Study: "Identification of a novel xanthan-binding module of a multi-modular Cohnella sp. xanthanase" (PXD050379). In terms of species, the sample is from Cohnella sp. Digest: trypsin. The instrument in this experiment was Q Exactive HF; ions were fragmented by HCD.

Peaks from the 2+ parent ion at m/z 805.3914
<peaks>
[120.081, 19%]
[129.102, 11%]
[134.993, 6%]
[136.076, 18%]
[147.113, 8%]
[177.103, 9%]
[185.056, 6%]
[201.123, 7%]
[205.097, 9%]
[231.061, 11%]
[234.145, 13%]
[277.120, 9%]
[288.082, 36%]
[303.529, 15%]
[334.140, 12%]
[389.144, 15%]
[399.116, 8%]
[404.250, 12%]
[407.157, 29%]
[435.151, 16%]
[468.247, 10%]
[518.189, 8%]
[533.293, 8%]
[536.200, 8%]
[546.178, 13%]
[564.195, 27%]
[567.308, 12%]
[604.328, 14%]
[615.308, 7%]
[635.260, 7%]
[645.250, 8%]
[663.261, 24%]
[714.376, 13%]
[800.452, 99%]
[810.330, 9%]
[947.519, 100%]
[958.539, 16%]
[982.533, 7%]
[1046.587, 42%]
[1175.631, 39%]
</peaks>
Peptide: N(+0.98)DGFEVFPVAEAVSK
ID confidence: high, 99%
Formula: C73H108N16O25
Explained intensity: 80%
Cleavages seen: 11 of 14
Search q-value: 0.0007
Protein: Ketol-acid reductoisomerase (NADP(+)) (ilvC, A0ABT6TK08)
Precursor neutral mass: 1608.768 Da
Residues whose order the peaks leave open: N1-D2, P8-V9, A12-V13
Identified fragments:
<peaks>
[120.081, 19%] <immonium F>
[129.102, 11%] <y(1)-H2O>
[134.993, 6%] <?>
[136.076, 18%] <?>
[147.113, 8%] <y(1)>
[177.103, 9%] <internal GF-CO>
[185.056, 6%] <?>
[201.123, 7%] <?>
[205.097, 9%] <internal GF>
[231.061, 11%] <b(2)>
[234.145, 13%] <y(2)>
[277.120, 9%] <internal FE>
[288.082, 36%] <b(3)>
[303.529, 15%] <?>
[334.140, 12%] <internal GFE>
[389.144, 15%] <?>
[399.116, 8%] <?>
[404.250, 12%] <y(4)>
[407.157, 29%] <a(4)>
[435.151, 16%] <b(4)>
[468.247, 10%] <internal PVAEA>
[518.189, 8%] <?>
[533.293, 8%] <y(5)>
[536.200, 8%] <a(5)>
[546.178, 13%] <b(5)-H2O>
[564.195, 27%] <b(5)>
[567.308, 12%] <?>
[604.328, 14%] <y(6)>
[615.308, 7%] <?>
[635.260, 7%] <?>
[645.250, 8%] <b(6)-H2O>
[663.261, 24%] <b(6)>
[714.376, 13%] <?>
[800.452, 99%] <y(8)>
[810.330, 9%] <b(7)>
[947.519, 100%] <y(9)>
[958.539, 16%] <?>
[982.533, 7%] <?>
[1046.587, 42%] <y(10)>
[1175.631, 39%] <y(11)>
</peaks>